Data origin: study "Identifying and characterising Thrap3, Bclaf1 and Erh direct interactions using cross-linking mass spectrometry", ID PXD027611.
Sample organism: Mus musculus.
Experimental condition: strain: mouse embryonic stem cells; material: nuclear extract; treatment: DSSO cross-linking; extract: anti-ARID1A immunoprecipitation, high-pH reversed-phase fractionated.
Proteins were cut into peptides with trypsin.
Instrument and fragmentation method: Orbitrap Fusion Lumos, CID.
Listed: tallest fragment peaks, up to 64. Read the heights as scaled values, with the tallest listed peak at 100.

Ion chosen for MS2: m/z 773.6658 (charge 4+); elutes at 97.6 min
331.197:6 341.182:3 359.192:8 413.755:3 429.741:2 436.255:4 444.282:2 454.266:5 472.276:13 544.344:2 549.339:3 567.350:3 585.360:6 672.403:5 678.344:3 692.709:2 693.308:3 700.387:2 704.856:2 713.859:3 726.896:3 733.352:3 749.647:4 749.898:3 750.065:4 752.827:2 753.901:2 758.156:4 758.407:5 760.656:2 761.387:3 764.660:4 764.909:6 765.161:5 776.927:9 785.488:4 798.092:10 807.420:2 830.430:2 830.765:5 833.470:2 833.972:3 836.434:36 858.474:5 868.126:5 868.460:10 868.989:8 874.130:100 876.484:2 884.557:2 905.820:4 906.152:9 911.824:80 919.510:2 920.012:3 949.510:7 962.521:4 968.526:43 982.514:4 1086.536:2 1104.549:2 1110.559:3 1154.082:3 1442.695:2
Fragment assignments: y25+++ 874.130, y26+++ 911.824, y28+++ 968.526, y24+++ 836.434, b5 472.276, y23+++ 798.092, b18++ 868.460, y14++ 776.927, b4 359.192, y16++ 868.989, a4 331.197, b6 585.360, b5-H2O 454.266, y6 672.403, b29+++ 982.514, y7 785.488, b14++ 678.344, b23++ 1154.082, y15++ 13C 833.972, b6-H2O 567.350, b15++ 713.859, b4-H2O 341.182, y17++ 13C 920.012, a5 444.282, b7 700.387, b22++ 1104.549, y17++ 919.510, y15++ 833.470, b15-H2O++ 704.856, y5 544.344, y19+++ 692.709, b24+++ 807.420, y8 884.557
Proposed sequence: STGLILDSGATHTTAIPVHDGYVLQQGIVK
Posterior probability: 99%
Mods: none | Theoretical neutral mass: 3090.6350 Da | Matched intensity: 78% | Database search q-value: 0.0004 | Protein match: Actin-like protein 6A (Actl6a, Q9Z2N8) | Residues: 165-194